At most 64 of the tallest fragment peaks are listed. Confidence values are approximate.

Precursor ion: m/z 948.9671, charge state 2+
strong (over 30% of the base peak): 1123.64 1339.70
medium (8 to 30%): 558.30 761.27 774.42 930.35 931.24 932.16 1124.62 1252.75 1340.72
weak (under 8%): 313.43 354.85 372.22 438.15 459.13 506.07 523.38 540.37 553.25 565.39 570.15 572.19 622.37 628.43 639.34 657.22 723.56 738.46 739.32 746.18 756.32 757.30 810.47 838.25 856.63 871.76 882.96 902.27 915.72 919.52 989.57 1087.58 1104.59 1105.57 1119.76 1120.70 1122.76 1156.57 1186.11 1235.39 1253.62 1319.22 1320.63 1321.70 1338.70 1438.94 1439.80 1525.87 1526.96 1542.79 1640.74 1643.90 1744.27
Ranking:
1) NAADSVSEPSESTGPITVK(+8.01)	0.99
Theoretical neutral mass: 1895.9204 Da
Error: -0.4 ppm
Explained intensity: 64%
Cleavages seen: 13 of 18
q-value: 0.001
From protein: Titin (Ttn, A2ASS6)
Organism: Mus musculus
Neutral mass: 1895.920 Da
Peak assignments: y5 (565.39), y6 (622.37), y7 (723.56), y8 (810.47), y11 (1123.64), y12 (1252.75), y13 (1339.70), y14 (1438.94), y16 (1640.74), y17 2+ (856.63), b4 (372.22), b5 (459.13), b6 (558.30), b8 (774.42), b11 (1087.58), b16 (1542.79), b17 (1643.90), y13-H2O (1321.70), b6-H2O (540.37), b7-NH3 (628.43), b8-H2O (756.32), b12-H2O (1156.57), a10 (930.35), y11 iso1 (1124.62), y12 iso1 (1253.62), y13 iso1 (1340.72), y14 iso1 (1439.80)

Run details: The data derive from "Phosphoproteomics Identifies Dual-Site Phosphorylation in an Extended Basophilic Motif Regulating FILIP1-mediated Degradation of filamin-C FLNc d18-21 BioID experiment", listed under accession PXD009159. The sample was sourced from Mus musculus. The study asks which proteins lie close to the filamin-C (FLNc) Ig-like domains 18-21, including its unique insert, in contracting mouse myotubes, using quantitative BioID. SILAC-labelled C2 myotubes expressing BirA* alone, BirA*-FLNc d18-21 with biotin, or BirA*-FLNc d18-21 without biotin were mixed 1:1:1 before streptavidin pull-down. Sample conditions: strain: C2; material: myotubes; treatment: electrical pulse stimulation 4 h; time: differentiation day 4; extract: streptavidin pull-down of biotinylated proteins; mixed conditions: BirA* control, BirA*-FLNc d18-21 with biotin, BirA*-FLNc d18-21 without biotin. enzyme=trypsin. Spectra were acquired on LTQ Orbitrap Elite. Fragment masses are of low resolution, good to about 0.5 m/z.